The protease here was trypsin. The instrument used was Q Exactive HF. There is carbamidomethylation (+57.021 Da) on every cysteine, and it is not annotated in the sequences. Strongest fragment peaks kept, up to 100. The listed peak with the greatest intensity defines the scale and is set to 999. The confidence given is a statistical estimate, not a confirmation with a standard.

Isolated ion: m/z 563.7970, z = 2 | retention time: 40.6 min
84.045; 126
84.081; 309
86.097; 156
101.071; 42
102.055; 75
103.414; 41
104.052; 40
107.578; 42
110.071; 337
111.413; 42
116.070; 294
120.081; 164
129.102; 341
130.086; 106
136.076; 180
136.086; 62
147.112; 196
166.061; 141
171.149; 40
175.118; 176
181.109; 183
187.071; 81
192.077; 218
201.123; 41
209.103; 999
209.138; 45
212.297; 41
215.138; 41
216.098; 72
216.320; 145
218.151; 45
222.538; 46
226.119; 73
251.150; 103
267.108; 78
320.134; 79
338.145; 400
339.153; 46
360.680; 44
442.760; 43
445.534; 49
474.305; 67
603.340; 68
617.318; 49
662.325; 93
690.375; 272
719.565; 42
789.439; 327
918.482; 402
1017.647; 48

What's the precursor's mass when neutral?
Neutral mass = 2 × (m/z − 1.00728) = 1125.579 Da.

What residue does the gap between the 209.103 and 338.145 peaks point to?
Gap of 129.042 observed, consistent with residue mass 129.043 for glutamate (E).

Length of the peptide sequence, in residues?
It has 10 residues.

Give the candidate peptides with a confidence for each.
AHEVSEISVR
Reliability: 99%
Next best: nothing close

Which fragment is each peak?
| m/z | ion |
|---|---|
| 84.05 | immonium E-H2O |
| 86.10 | immonium L/I |
| 102.06 | immonium E |
| 110.07 | immonium H |
| 175.12 | y(1)+ |
| 181.11 | a(2)+ |
| 201.12 | internal-IS |
| 209.10 | b(2)+ |
| 267.11 | internal-HE |
| 320.13 | b(3)-H2O+ |
| 338.15 | b(3)+ |
| 474.31 | y(4)+ |
| 603.34 | y(5)+ |
| 690.38 | y(6)+ |
| 789.44 | y(7)+ |
| 918.48 | y(8)+ |